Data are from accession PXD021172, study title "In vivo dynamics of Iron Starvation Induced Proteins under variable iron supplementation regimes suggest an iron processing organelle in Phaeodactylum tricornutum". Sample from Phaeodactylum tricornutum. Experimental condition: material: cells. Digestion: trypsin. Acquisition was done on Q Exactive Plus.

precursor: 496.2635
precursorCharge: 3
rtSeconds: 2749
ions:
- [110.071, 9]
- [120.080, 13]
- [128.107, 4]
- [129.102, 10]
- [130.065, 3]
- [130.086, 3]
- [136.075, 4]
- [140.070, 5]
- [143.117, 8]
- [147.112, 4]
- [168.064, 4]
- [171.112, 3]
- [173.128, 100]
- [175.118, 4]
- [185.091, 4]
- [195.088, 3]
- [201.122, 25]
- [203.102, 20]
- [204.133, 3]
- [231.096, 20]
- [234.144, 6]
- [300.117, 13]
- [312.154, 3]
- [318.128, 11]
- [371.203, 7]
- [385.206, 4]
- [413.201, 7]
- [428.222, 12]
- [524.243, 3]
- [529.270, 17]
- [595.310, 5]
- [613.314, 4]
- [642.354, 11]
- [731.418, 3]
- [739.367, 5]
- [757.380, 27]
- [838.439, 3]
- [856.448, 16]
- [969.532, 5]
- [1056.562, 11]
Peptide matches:
* SLTESLVDLTGHSK | 99%
Mods: none
Theoretical neutral mass: 1485.7675 Da
Precursor error: +0.8 ppm
Intensity explained: 82%
Bonds covered: 11 of 13
Measured neutral mass: 1485.769 Da
Order not shown by the fragments: S1-L2, T3-E4
Identified fragments:
- 110.071: immonium H
- 129.102: y1-H2O
- 130.086: y1-NH3
- 147.112: y1
- 173.128: a2
- 195.088: internal GH
- 201.122: b2
- 203.102: internal TE-CO
- 231.096: internal TE
- 234.144: y2
- 300.117: internal TES-H2O
- 318.128: internal TES
- 371.203: y3
- 413.201: b4-H2O
- 428.222: y4
- 529.270: y5
- 613.314: b6-H2O
- 642.354: y6
- 739.367: y7-H2O
- 757.380: y7
- 838.439: y8-H2O
- 856.448: y8
- 969.532: y9
- 1056.562: y10